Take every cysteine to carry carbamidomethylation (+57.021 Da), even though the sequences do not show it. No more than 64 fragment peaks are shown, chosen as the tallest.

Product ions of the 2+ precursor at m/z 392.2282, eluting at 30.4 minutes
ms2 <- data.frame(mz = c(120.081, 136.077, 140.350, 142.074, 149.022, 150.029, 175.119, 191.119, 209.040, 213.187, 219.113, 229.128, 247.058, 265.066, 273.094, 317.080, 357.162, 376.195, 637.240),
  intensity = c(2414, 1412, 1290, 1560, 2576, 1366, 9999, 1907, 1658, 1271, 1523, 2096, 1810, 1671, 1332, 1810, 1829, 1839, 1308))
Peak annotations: none
Suggested sequence: unknown

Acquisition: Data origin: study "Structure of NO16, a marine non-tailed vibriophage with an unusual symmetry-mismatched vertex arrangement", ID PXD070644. Organisms in this study: Vibrio anguillarum and Elsinorevirus NO16. The sample: strain: NO16; material: purified virions; extract: S-Trap trypsin digestion; genome: MH730557. enzyme=trypsin. Instrument and fragmentation method: Orbitrap Exploris 240, HCD.